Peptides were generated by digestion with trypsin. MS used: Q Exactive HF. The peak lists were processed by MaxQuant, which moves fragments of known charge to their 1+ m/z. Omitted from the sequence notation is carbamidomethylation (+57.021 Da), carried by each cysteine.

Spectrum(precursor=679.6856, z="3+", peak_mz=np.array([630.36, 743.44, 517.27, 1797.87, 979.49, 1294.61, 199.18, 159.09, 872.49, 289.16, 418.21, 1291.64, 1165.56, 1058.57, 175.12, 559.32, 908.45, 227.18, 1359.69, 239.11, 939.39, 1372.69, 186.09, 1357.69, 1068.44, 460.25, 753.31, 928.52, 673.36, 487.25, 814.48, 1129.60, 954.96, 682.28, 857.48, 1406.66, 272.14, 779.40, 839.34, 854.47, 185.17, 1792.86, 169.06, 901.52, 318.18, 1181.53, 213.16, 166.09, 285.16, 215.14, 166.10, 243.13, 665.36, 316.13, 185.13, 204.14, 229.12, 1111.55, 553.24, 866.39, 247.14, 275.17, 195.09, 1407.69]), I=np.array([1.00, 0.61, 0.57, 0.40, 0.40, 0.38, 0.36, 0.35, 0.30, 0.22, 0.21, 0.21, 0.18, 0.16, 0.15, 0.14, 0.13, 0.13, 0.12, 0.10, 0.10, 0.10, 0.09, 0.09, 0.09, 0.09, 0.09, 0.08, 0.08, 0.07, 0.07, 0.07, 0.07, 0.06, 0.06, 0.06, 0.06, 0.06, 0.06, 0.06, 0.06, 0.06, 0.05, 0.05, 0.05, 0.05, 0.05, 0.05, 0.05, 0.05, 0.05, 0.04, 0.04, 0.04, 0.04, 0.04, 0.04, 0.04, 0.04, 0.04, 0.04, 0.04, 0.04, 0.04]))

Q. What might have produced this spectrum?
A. LIETAHNEAWEILVENR
Estimated probability: 99%

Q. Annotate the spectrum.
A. W immonium at 159.09 | y1 at 175.12 | int(LV-CO) at 185.17 | a2 at 199.18 | int(LV) at 213.16 | int(IE-CO) at 215.14 | b2 at 227.18 | int(VE) at 229.12 | int(IE) at 243.13 | y2-NH3 at 272.14 | y2 at 289.16 | int(WE) at 316.13 | y3 at 418.21 | y4 at 517.27 | y5 at 630.36 | b6 at 665.36 | y6 at 743.44 | b7 at 779.40 | y7-H2O at 854.47 | y7 at 872.49 | b8 at 908.45 | b9 at 979.49 | y8 at 1058.57 | y9 at 1129.60 | b10 at 1165.56 | b11 at 1294.61 | y11 at 1372.69 | b12 at 1407.69 | y15-H2O at 1792.86

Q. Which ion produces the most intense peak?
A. At m/z 630.36 the ion is y5, which denotes the last 5 residues (LVENR), charge 1+.